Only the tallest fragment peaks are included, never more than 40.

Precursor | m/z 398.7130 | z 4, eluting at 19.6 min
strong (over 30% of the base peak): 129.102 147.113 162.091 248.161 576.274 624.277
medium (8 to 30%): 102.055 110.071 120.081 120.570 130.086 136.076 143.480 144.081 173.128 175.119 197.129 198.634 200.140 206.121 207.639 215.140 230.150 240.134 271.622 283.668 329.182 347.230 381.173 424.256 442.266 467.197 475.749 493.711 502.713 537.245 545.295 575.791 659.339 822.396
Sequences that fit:
1. AKEIAEKYNDT(-18.01)VTK, probability 55%
2. AKEIAEKYND(-18.01)TVTK, probability 30%
The peaks do not settle the modification site.
Source protein: Mitotic chromosome and X-chromosome-associated protein mix-1 (mix-1, Q09591) | Species: Caenorhabditis elegans
Fragment assignments, taking the likeliest candidate:
m/z 102.055: E immonium
m/z 129.102: y1-18
m/z 130.086: y1-17
m/z 136.076: Y immonium
m/z 147.113: y1
m/z 200.140: b2
m/z 230.150: y2-18
m/z 248.161: y2
m/z 329.182: b3
m/z 347.230: y3
m/z 424.256: b4-18
m/z 442.266: b4
m/z 475.749: y8(2+)
m/z 545.295: y5
m/z 575.791: y10(2+)
m/z 659.339: y6
m/z 822.396: y7

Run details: The sample analysed here came from Caenorhabditis elegans. The sample: treatment: BS3 cross-linking; dose: 0.5 mM BS3; extract: in-gel trypsin digest of cross-linked bands. Protein cleavage by trypsin. Run on Orbitrap Ascend.